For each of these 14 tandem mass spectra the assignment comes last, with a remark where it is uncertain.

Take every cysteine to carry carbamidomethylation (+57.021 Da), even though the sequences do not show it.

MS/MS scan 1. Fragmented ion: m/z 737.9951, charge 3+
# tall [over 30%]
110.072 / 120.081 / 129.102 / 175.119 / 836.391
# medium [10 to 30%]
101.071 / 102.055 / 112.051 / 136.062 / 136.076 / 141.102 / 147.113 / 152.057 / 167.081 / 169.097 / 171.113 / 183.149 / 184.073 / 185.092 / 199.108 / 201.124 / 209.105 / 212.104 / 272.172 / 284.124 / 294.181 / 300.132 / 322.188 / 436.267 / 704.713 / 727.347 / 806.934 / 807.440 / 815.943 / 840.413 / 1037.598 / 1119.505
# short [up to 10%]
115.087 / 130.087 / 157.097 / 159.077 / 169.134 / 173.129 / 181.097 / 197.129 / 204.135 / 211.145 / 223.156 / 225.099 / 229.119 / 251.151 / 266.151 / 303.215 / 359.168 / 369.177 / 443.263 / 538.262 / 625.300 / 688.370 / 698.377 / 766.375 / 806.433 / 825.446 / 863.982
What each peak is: 175.119 (y1 +R) | 322.188 (y2 +F) | 538.262 (y4 +SE) | 625.300 (y5 +S) | 836.391 (y7 +PN) | 1119.505 (y10 +PAD) | 101.071 (a1) | 284.124 (internal PAD) | 102.055 (imm E) | 110.072 (imm H) | 120.081 (imm F)
Top hit: QSFDT(ph)LAHIPADPNSSEFR, probability 50%; else QS(ph)FDTLAHIPADPNSSEFR, probability 40%
Too few site-determining ions to place the modification firmly.

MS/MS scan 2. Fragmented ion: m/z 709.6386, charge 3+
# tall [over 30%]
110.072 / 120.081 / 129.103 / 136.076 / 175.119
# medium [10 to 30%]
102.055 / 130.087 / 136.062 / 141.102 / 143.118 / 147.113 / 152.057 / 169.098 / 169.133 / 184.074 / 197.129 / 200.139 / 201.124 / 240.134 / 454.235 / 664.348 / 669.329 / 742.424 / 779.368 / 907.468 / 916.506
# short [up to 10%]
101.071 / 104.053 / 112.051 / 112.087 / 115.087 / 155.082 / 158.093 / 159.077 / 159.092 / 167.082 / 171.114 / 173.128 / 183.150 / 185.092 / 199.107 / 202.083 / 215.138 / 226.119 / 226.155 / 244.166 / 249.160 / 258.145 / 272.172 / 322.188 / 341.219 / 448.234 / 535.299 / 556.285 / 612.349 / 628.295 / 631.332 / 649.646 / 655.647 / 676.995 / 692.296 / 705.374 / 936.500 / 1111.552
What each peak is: 175.119 (y1 +R) | 322.188 (y2 +F) | 535.299 (y4 +NV) | 664.348 (y5 +E) | 779.368 (y6 +D) | 907.468 (y7 +K) | 454.235 (y7++) | 1111.552 (y9 +GF) | 556.285 (y9++) | 669.329 (y11++ +PE) | 158.093 (y1-NH3) | 102.055 (imm E) | 104.053 (imm M) | 112.087 (imm R-NH3) | 120.081 (imm F)
Top hit: RM(ox)TMSS(ph)PEGFKDENVFR, probability 45%; else RMTM(ox)S(ph)SPEGFKDENVFR, probability 30%; else RM(ox)TMS(ph)SPEGFKDENVFR, probability 15%; else RM(ox)T(ph)MSSPEGFKDENVFR, probability 10%
Too few site-determining ions to place the modification firmly.

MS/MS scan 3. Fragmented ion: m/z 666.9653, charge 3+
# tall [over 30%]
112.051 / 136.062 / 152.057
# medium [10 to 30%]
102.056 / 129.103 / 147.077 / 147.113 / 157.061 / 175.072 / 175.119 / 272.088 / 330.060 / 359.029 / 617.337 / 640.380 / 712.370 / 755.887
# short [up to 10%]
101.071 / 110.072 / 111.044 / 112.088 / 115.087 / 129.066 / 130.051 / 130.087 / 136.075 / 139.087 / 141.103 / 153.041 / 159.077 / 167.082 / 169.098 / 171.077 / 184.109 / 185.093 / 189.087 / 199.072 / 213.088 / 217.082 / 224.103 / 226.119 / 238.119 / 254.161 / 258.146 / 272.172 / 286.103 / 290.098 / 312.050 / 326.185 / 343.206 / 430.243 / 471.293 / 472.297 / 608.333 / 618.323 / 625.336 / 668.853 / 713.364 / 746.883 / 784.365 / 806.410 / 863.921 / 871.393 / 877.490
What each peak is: 175.119 (y1 +R) | 343.206 (y3 +PA) | 430.243 (y4 +S) | 640.380 (y6 +PL) | 175.072 (b2 +SS) | 290.098 (b3 +D) | 326.185 (y3-NH3) | 877.490 (y9-H3PO4) | 625.336 (y12-H3PO4++) | 668.853 (y13-H3PO4++) | 712.370 (y14-H3PO4++) | 755.887 (y15-H3PO4++) | 806.410 (y16-H3PO4++) | 863.921 (y17-H3PO4++) | 157.061 (b2-H2O) | 272.088 (b3-H2O) | 147.077 (a2) | 102.056 (imm E) | 112.088 (imm R-NH3)
Top hit: SSDTSSSSERPAS(ph)PLSPAR, probability 98%
Chemical formula: C76H128N25O36P
Precursor error: +2.5 ppm
Cleavages seen: 6 of 18

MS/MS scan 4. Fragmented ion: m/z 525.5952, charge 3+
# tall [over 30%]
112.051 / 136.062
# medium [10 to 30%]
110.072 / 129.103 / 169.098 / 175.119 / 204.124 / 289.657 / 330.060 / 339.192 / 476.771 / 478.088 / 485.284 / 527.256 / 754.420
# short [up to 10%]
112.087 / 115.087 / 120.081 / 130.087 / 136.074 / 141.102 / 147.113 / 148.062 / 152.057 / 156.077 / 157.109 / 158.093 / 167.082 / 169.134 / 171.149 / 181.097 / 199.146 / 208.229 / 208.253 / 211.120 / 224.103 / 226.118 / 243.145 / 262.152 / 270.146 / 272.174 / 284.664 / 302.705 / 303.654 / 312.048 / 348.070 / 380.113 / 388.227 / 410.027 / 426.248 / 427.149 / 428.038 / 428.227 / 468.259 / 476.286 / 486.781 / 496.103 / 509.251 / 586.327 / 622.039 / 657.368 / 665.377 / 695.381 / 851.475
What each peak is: 175.119 (y1 +R) | 388.227 (y4 +AAA) | 485.284 (y5 +P) | 243.145 (y5++) | 586.327 (y6 +T) | 657.368 (y7 +A) | 754.420 (y8 +P) | 157.109 (y1-H2O) | 158.093 (y1-NH3) | 468.259 (y5-NH3) | 284.664 (y6-H2O++) | 211.120 (b2-NH3) | 527.256 (b5-H3PO4) | 112.087 (imm R-NH3)
Top hit: AREST(ph)PVPATPAAAR, probability 75%; else ARES(ph)TPVPATPAAAR, probability 20%
Too few site-determining ions to place the modification firmly.

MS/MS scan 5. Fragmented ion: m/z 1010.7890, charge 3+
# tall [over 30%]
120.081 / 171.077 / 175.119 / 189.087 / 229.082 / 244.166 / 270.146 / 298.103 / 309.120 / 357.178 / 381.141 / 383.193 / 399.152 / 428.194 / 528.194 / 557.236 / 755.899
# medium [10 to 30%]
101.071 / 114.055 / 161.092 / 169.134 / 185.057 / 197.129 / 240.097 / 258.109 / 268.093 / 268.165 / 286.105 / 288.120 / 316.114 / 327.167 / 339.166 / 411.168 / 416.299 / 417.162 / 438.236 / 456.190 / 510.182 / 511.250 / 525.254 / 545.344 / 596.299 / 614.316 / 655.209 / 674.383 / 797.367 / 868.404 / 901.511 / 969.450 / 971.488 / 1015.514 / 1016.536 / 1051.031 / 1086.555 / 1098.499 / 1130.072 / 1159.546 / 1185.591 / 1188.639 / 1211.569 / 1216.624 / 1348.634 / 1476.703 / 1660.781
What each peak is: 175.119 (y1 +R) | 114.055 (b1 +(ac)-A) | 229.082 (b2 +D) | 316.114 (b3 +S) | 417.162 (b4 +T) | 525.254 (y5-H3PO4) | 797.367 (y8-H3PO4) | 868.404 (y9-H3PO4) | 969.450 (y10-H3PO4) | 1098.499 (y11-H3PO4) | 1211.569 (y12-H3PO4) | 1348.634 (y13-H3PO4) | 1476.703 (y14-H3PO4) | 1015.514 (y19-H3PO4++) | 1051.031 (y20-H3PO4++) | 1086.555 (y21-H3PO4++) | 1130.072 (y22-H3PO4++) | 298.103 (b3-H2O) | 399.152 (b4-H2O) | 528.194 (b5-H2O) | 288.120 (a3) | 161.092 (internal ST-CO) | 171.077 (internal ST-H2O) | 189.087 (internal ST) | 240.097 (internal EQ-H2O) | 258.109 (internal EQ) | 101.071 (imm Q)
Top hit: (ac)-ADSTEQSAAAQLLQQHLETASNAGS(ph)SHR, probability 70%; else (ac)-ADSTEQSAAAQLLQQHLETASNAGSS(ph)HR, probability 25%
Too few site-determining ions to place the modification firmly.

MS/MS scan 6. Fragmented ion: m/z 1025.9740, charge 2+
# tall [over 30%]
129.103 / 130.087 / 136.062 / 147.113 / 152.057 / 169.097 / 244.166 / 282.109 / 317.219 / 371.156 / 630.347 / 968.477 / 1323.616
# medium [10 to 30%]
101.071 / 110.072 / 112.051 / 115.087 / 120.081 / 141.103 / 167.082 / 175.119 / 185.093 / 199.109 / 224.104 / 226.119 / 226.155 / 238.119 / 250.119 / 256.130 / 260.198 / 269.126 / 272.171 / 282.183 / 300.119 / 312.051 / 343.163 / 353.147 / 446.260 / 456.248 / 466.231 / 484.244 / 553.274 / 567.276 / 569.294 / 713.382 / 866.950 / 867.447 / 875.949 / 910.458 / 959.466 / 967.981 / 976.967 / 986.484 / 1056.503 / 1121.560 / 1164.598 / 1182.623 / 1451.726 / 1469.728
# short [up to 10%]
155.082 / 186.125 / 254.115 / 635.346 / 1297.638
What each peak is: 147.113 (y1 +K) | 260.198 (y2 +L) | 317.219 (y3 +G) | 446.260 (y4 +E) | 630.347 (y6 +PS) | 300.119 (b3 +DSP) | 371.156 (b4 +A) | 484.244 (b5 +L) | 1056.503 (b10) | 129.103 (y1-H2O) | 130.087 (y1-NH3) | 713.382 (y7-H3PO4) | 1182.623 (y11-H3PO4) | 1297.638 (y12-H3PO4) | 1469.728 (y14-H3PO4) | 875.949 (y17-H3PO4++) | 959.466 (y18-H2O++) | 282.109 (b3-H2O) | 353.147 (b4-H2O) | 466.231 (b5-H2O) | 567.276 (b6-H2O) | 1323.616 (b13-H3PO4) | 343.163 (a4) | 456.248 (a5) | 141.103 (internal PA-CO) | 167.082 (internal SP-H2O) | 169.097 (internal PA) | 185.093 (internal SP) | 238.119 (internal SPA-H2O) | 256.130 (internal SPA) | 282.183 (internal PAL) | 569.294 (internal PALTAD)
Top hit: DSPALTADERPST(ph)PSEGLK, probability 85%; else DSPALTADERPS(ph)TPSEGLK, probability 15%
Too few site-determining ions to place the modification firmly.
Chemical formula: C82H136N23O36P
Precursor error: +3.8 ppm
Cleavages seen: 9 of 18

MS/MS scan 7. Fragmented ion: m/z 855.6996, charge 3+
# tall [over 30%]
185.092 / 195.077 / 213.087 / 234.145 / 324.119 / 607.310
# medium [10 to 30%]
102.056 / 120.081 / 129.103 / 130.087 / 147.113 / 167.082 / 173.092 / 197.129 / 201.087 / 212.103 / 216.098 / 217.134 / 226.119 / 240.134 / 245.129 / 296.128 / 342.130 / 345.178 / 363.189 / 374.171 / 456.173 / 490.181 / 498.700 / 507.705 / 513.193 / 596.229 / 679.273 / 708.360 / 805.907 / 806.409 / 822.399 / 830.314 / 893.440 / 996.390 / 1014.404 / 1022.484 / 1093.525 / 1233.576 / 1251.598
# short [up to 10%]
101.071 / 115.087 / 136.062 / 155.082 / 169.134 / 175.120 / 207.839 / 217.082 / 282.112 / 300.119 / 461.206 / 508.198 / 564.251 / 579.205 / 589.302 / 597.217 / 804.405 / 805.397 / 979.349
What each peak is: 147.113 (y1 +K) | 234.145 (y2 +S) | 363.189 (y3 +E) | 607.310 (y5 +PF) | 708.360 (y6 +T) | 822.399 (y7 +N) | 893.440 (y8 +A) | 1022.484 (y9 +E) | 1093.525 (y10 +A) | 1251.598 (y12 +GT) | 129.103 (y1-H2O) | 130.087 (y1-NH3) | 345.178 (y3-H2O) | 173.092 (y3-H2O++) | 589.302 (y5-H2O) | 1233.576 (y12-H2O) | 213.087 (b2-H3PO4) | 342.130 (b3-H3PO4) | 456.173 (b4-H3PO4) | 513.193 (b5-H3PO4) | 830.314 (b8-H3PO4) | 102.056 (a1) | 201.087 (internal AE) | 216.098 (internal NT) | 217.082 (internal TD) | 217.134 (internal PF-CO) | 245.129 (internal PF) | 374.171 (internal PFE) | 461.206 (internal PFES) | 120.081 (imm F)
Top hit: (ac)-ST(ph)ENGTTDTTLAGTAEANTPFESK, probability 50%; else (ac)-S(ph)TENGTTDTTLAGTAEANTPFESK, probability 45%
Too few site-determining ions to place the modification firmly.

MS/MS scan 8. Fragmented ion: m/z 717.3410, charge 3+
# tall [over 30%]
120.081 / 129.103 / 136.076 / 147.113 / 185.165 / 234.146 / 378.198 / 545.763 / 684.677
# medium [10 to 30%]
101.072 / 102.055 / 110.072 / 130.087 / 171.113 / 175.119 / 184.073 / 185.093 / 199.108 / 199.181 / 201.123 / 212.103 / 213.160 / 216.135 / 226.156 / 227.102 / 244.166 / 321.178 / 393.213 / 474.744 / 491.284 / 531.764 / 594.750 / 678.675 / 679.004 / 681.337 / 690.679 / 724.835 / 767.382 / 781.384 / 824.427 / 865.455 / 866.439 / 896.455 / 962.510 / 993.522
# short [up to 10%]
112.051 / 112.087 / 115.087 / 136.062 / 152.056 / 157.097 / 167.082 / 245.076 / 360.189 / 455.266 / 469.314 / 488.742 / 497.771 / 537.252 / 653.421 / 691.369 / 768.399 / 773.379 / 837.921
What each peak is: 147.113 (y1 +K) | 234.146 (y2 +S) | 321.178 (y3 +S) | 378.198 (y4 +G) | 491.284 (y5 +L) | 865.455 (y9) | 962.510 (y10 +P) | 594.750 (b9++) | 129.103 (y1-H2O) | 130.087 (y1-NH3) | 216.135 (y2-H2O) | 360.189 (y4-H2O) | 488.742 (b8-H3PO4++) | 545.763 (b9-H3PO4++) | 724.835 (b13-H3PO4++) | 781.384 (b14-H3PO4++) | 837.921 (b15-H3PO4++) | 866.439 (b16-H3PO4++) | 684.677 (precursor-H3PO4+++) | 112.087 (imm R-NH3) | 136.076 (imm Y)
Top hit: RNS(ph)RGPYYNPSSSLLGSSK, probability 99%
Chemical formula: C88H141N28O33P
Precursor error: +2.7 ppm
Cleavages seen: 7 of 18

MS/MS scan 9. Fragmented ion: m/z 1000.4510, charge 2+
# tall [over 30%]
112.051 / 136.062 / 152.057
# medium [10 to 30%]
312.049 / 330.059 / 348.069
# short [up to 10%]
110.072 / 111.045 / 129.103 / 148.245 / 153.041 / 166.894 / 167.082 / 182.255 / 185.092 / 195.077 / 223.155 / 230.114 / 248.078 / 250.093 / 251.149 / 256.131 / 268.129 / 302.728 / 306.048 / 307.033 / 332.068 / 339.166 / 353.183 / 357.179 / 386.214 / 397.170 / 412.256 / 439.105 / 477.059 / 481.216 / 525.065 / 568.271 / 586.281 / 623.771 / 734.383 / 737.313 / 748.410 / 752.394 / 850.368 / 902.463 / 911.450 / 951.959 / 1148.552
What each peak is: 412.256 (y4) | 850.368 (y8) | 623.771 (y12++) | 230.114 (b2 +TQ) | 586.281 (b6) | 129.103 (y1-H2O) | 752.394 (y8-H3PO4) | 1148.552 (y12-H3PO4) | 397.170 (b4-NH3) | 568.271 (b6-H2O)
Top hit: TQPSTAPAPPSDPSSS(ph)PPAK, probability 60%; else TQPSTAPAPPSDPSS(ph)SPPAK, probability 20%; else TQPSTAPAPPSDPS(ph)SSPPAK, probability 10%
Too few site-determining ions to place the modification firmly.

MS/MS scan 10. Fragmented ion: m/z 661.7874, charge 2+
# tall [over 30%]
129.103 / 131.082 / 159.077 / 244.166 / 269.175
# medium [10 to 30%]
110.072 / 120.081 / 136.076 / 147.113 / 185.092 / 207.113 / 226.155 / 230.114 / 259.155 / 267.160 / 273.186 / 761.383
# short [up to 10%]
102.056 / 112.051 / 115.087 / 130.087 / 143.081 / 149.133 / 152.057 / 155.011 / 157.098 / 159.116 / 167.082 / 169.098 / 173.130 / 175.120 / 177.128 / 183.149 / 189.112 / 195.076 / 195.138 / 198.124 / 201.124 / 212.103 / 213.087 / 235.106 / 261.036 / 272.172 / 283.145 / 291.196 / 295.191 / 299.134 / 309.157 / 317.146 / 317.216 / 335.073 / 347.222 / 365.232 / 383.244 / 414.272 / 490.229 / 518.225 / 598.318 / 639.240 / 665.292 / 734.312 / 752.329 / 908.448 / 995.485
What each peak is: 147.113 (y1 +K) | 244.166 (y2 +P) | 414.272 (y4 +GI) | 159.077 (b2 +SA) | 230.114 (b3 +A) | 317.146 (b4 +S) | 129.103 (y1-H2O) | 130.087 (y1-NH3) | 226.155 (y2-H2O) | 598.318 (y6-H3PO4) | 761.383 (y7-H3PO4) | 908.448 (y8-H3PO4) | 995.485 (y9-H3PO4) | 212.103 (b3-H2O) | 299.134 (b4-H2O) | 131.082 (a2) | 115.087 (internal AA-CO) | 143.081 (internal AA) | 207.113 (internal SF-CO) | 235.106 (internal SF) | 120.081 (imm F) | 136.076 (imm Y)
Top hit: SAASFYS(ph)DGIPK, probability 99%
Chemical formula: C56H84N13O22P
Precursor error: +0.8 ppm
Cleavages seen: 6 of 11

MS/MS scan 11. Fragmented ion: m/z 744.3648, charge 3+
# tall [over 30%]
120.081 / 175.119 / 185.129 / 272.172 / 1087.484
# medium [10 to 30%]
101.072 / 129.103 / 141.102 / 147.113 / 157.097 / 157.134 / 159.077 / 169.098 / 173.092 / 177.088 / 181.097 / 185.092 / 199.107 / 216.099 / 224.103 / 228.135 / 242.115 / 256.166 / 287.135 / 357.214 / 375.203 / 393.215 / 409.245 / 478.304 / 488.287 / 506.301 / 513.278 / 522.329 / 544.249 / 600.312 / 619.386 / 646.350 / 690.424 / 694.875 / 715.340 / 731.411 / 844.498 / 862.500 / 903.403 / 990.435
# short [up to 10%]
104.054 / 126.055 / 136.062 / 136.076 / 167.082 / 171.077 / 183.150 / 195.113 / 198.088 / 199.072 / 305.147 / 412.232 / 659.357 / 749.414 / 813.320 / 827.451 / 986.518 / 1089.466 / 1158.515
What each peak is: 175.119 (y1 +R) | 272.172 (y2 +P) | 813.320 (y7) | 185.129 (b2 +IA) | 256.166 (b3 +A) | 357.214 (b4 +T) | 749.414 (b8) | 862.500 (b9 +I) | 412.232 (y4-H3PO4) | 513.278 (y5-H3PO4) | 600.312 (y6-H3PO4) | 715.340 (y7-H3PO4) | 903.403 (y9-H3PO4) | 990.435 (y10-H3PO4) | 1087.484 (y11-H3PO4) | 544.249 (y11-H3PO4++) | 1158.515 (y12-H3PO4) | 731.411 (b8-H2O) | 844.498 (b9-H2O) | 157.134 (a2) | 141.102 (internal AP-CO) | 157.097 (internal PS-CO) | 167.082 (internal PS-H2O) | 169.098 (internal AP) | 173.092 (internal AT) | 181.097 (internal TP-H2O) | 185.092 (internal PS) | 195.113 (internal PP) | 199.107 (internal TP) | 224.103 (internal PSG-H2O) | 242.115 (internal PSG) | 393.215 (internal TPPP) | 409.245 (internal PPTI) | 506.301 (internal PPPTI) | 522.329 (internal PPTII) | 619.386 (internal PPPTII) | 104.054 (imm M)
Top hit: IAATPPPTIIAPSGMDSTAS(ph)PR, probability 98%
Chemical formula: C93H156N25O34PS
Precursor error: +0.9 ppm
Cleavages seen: 8 of 21

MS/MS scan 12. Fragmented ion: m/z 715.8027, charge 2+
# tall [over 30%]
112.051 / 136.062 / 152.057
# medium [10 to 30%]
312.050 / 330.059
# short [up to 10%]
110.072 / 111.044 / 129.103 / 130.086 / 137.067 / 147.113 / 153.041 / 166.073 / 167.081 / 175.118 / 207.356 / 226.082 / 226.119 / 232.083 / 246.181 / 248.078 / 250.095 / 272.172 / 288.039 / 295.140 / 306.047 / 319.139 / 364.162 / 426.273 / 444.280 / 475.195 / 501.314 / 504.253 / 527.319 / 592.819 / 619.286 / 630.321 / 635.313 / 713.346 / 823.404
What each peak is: 147.113 (y1 +K) | 246.181 (y2 +V) | 444.280 (y4 +PT) | 823.404 (y7 +PTT(ph)) | 129.103 (y1-H2O) | 130.086 (y1-NH3) | 426.273 (y4-H2O) | 527.319 (y5-H3PO4)
Top hit: QSS(ph)PQPTT(ph)PTVK, probability 45%; else QS(ph)SPQPTT(ph)PTVK, probability 40%
Too few site-determining ions to place the modification firmly.

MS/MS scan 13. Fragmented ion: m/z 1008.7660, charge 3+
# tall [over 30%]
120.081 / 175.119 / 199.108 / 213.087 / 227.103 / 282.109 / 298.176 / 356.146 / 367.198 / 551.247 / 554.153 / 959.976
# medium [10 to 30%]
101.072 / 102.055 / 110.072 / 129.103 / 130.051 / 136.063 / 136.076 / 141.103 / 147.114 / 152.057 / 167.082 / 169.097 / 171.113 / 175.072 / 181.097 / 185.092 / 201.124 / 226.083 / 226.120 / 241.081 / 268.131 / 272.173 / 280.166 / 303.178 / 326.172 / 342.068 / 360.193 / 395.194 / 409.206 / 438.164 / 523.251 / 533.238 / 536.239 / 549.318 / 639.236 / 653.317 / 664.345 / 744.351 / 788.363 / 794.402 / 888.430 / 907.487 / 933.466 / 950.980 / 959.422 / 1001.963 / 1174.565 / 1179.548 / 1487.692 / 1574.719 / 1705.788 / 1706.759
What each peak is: 175.119 (y1 +R) | 303.178 (y2 +Q) | 549.318 (y4 +FV) | 664.345 (y5 +D) | 888.430 (y7 +SH) | 1174.565 (y10 +SAQ) | 1487.692 (y13 +PTD) | 744.351 (y13++) | 1574.719 (y14 +S) | 1705.788 (y15 +M) | 1001.963 (y18++ +PTV) | 1179.548 (y21++ +PEE) | 175.072 (b2 +SS) | 342.068 (b3 +S(ph)) | 554.153 (b5 +PD) | 280.166 (internal PTV-H2O) | 298.176 (internal PTV) | 326.172 (internal PDI) | 356.146 (internal PEE) | 653.317 (internal PEEPTV) | 101.072 (imm Q) | 102.055 (imm E) | 110.072 (imm H) | 120.081 (imm F)
Top hit: SSS(ph)PDIPEEPTVMSPTDSAQSHDFVQR, probability 90%; else S(ph)SSPDIPEEPTVMSPTDSAQSHDFVQR, probability 5%
Too few site-determining ions to place the modification firmly.
Chemical formula: C123H191N34O51PS
Precursor error: -3.1 ppm
Cleavages seen: 14 of 26

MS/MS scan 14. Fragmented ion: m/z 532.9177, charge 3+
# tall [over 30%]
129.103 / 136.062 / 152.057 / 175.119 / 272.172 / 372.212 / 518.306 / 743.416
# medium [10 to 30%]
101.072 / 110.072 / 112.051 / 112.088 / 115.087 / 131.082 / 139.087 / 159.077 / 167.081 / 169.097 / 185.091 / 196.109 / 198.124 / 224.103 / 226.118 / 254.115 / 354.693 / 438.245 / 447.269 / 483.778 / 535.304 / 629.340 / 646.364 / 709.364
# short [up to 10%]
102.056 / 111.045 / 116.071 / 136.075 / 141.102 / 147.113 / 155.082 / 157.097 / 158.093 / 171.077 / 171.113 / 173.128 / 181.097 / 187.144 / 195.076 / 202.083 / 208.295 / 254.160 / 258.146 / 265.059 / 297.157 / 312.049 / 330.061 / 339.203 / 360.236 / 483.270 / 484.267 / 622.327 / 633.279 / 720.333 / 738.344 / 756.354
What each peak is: 175.119 (y1 +R) | 360.236 (y3 +GK) | 447.269 (y4 +S) | 518.306 (y5 +A) | 646.364 (y6 +Q) | 743.416 (y7 +P) | 372.212 (y7++) | 265.059 (b2 +S(ph)P) | 158.093 (y1-NH3) | 629.340 (y6-NH3) | 167.081 (b2-H3PO4) | 254.115 (b3-H3PO4) | 756.354 (b8-H3PO4) | 297.157 (internal PQA) | 101.072 (imm Q) | 112.088 (imm R-NH3)
Top hit: S(ph)PSLNSSTPQASGKR, probability 80%; else SPS(ph)LNSSTPQASGKR, probability 10%
Too few site-determining ions to place the modification firmly.

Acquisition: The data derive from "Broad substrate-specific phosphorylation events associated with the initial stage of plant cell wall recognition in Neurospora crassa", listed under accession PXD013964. Sample: Neurospora crassa. The peptides result from digestion with trypsin. Instrument: Q Exactive.